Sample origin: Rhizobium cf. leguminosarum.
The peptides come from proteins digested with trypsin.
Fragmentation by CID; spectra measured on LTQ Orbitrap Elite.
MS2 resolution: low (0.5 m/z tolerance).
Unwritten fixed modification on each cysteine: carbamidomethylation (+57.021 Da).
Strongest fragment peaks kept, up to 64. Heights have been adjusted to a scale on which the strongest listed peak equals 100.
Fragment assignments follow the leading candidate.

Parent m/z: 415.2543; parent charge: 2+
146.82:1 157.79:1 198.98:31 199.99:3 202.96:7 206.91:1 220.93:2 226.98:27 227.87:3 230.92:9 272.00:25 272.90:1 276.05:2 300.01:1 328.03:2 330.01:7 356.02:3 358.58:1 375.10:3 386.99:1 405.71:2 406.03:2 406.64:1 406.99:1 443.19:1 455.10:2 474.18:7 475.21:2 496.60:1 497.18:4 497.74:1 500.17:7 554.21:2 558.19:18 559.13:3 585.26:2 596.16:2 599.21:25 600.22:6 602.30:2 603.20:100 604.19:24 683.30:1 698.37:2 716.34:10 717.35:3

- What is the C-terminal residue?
  Lysine (K).

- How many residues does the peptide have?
  The peptide is 7 residues long.

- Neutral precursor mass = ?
  828.494 Da, which is the difference m/z − 1.00728 multiplied by 2.

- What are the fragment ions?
  a2 198.98, b2 226.98, b3 356.02, y3 375.10, b4 455.10, y4 474.18, y4 isotope 475.21, y5 603.20, y5 isotope 604.19, y6-H2O 698.37, y6 716.34, y6 isotope 717.35

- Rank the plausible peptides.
  LLEVVEK
ID confidence: 0.99
Alternatives: none

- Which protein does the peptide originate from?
  Transcription termination/antitermination protein NusA (nusA, A0A1S9GWR1, Rhizobium laguerreae), residues 66 to 72; number of other genes with the same peptide: 1.

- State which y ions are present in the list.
  y3, y4, y5 and y6.